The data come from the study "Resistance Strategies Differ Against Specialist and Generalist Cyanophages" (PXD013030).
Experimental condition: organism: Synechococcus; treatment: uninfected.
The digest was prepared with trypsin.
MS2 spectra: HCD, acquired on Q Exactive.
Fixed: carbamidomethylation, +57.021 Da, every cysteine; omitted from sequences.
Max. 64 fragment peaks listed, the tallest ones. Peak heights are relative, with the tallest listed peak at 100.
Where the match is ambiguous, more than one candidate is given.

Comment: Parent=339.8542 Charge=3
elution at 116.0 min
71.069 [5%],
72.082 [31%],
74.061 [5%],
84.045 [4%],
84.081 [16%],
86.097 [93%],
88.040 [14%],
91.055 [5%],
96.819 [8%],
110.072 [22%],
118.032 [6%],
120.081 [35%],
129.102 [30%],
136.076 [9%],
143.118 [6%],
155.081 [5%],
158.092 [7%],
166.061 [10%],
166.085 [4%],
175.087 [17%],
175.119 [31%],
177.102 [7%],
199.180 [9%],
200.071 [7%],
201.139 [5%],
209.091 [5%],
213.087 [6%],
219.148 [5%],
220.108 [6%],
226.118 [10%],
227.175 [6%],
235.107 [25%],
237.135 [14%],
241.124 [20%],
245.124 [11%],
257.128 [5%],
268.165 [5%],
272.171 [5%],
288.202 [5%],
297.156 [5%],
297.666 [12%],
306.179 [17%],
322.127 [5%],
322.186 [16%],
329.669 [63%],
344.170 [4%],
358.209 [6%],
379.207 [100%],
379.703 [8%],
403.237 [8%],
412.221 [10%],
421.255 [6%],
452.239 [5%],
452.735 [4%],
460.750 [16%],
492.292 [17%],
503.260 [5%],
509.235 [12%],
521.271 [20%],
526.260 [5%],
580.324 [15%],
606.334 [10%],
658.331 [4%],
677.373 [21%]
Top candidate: PDKANLGFR, probability 99%
PTMs: none
Chemical formula: C45H72N14O13
Precursor error: +0.4 ppm
Matched intensity: 46%
Backbone bonds with an ion: 8 of 8
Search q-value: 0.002
Specificity: one end was not made by the enzyme
Stretches of unproven order: none
Labelled peaks:
84.081,immonium K-NH3
86.097,immonium L/I
88.040,immonium D
120.081,immonium F
158.092,y1-NH3
175.119,y1
213.087,b2
322.186,y2
379.207,y3
403.237,y7 2+
412.221,b4
452.239,y8-NH3 2+
460.750,y8 2+
492.292,y4
509.235,b5-NH3
526.260,b5
606.334,y5
677.373,y6